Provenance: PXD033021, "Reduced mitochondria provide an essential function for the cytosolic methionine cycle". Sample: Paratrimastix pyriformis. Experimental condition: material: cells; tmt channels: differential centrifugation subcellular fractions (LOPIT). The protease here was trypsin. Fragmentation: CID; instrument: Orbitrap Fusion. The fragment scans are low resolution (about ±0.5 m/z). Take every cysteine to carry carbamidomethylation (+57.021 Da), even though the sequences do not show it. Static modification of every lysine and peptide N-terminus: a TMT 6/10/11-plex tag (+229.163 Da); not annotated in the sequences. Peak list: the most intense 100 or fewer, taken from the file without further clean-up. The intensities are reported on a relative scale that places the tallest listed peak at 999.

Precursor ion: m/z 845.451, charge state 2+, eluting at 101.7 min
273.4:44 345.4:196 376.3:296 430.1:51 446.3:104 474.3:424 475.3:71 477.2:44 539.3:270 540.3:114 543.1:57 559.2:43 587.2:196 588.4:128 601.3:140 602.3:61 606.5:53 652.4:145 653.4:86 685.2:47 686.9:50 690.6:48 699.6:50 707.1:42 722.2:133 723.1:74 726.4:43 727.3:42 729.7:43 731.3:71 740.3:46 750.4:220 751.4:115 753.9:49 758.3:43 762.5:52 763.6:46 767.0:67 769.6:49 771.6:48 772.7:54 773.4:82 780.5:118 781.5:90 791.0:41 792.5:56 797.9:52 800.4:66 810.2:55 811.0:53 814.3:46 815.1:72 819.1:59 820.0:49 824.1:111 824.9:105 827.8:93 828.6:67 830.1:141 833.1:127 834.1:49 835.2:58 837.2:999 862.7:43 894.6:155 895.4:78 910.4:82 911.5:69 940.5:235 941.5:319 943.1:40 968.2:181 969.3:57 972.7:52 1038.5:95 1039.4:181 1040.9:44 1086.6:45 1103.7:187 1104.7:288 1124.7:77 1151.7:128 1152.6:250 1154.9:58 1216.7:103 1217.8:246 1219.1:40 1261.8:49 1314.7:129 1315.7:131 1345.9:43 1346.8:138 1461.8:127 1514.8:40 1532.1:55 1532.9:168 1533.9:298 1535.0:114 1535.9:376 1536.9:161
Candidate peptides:
1) DELYCQLYK, very strong
Modified residues: only the fixed ones
Formula: C71[13C]8H122N14[15N]2O22S
Theoretical neutral mass: 1688.8849 Da
Bond coverage: 8 of 8
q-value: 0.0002
From protein: Rho GTPase activation protein (PAPYR_9731, A0ABQ8UBS4)
Residues: 220-228
Observed mass: 1688.887 Da
Residues whose order the peaks leave open: none
Assignments:
345.4 b1
376.3 y1
446.3 a2
474.3 b2
475.3 b2 M+1
539.3 y2
540.3 y2 M+1
559.2 a3
587.2 b3
652.4 y3
750.4 b4
751.4 b4 M+1
762.5 y4-H2O
780.5 y4
910.4 b5
940.5 y5
1038.5 b6
1086.6 y6-NH3
1103.7 y6
1151.7 b7
1216.7 y7
1314.7 b8
1315.7 b8 M+1
1345.9 y8